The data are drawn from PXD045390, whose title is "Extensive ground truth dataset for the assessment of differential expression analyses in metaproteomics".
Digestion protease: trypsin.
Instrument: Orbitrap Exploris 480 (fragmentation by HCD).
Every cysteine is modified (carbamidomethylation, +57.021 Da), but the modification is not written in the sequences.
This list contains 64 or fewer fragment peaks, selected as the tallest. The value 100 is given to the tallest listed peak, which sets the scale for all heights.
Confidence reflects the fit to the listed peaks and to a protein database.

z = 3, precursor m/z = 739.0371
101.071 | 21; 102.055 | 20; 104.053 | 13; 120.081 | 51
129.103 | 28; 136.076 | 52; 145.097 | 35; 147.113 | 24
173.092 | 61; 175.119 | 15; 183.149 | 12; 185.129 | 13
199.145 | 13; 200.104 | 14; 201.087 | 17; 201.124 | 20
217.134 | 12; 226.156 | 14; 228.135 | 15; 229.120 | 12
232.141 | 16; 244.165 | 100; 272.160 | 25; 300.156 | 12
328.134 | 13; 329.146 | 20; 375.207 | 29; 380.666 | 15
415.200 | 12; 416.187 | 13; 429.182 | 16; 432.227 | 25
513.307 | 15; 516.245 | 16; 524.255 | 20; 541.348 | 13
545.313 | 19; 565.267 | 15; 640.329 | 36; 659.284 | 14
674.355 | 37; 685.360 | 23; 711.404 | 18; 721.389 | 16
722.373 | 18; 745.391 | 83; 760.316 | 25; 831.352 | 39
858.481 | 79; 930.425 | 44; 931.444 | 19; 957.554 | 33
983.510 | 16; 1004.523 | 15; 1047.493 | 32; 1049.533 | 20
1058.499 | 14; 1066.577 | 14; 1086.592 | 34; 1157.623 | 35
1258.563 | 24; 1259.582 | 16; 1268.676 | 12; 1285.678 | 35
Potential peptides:
  TAVEDPM[+15.9949]AVQAEVLAEIGMPK (99%)
Chemical formula: C95H159N23O33S2
Mass error: -0.8 ppm
Explained intensity: 63%
Backbone bonds with an ion: 16 of 20
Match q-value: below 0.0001
Neutral mass: 2214.089 Da
Residues whose order the peaks leave open: T1-A2, E4-M7
Fragment ions: {"101.071": "imm(Q)", "102.055": "imm(E)", "104.053": "imm(M)", "129.103": "y1-H2O", "145.097": "a2", "147.113": "y1", "173.092": "b2", "185.129": "LA internal", "200.104": "QA internal", "201.087": "AE internal", "201.124": "VE-CO internal", "226.156": "y2-H2O", "228.135": "VQ internal", "229.120": "VE internal", "244.165": "y2", "272.160": "b3", "300.156": "AVE internal", "329.146": "QAE internal", "375.207": "y3", "415.200": "y4-NH3", "432.227": "y4", "545.313": "y5", "674.355": "y6", "745.391": "y7", "760.316": "b7", "831.352": "b8", "858.481": "y8", "930.425": "b9", "957.554": "y9", "1086.592": "y10", "1157.623": "y11", "1258.563": "b12", "1285.678": "y12"}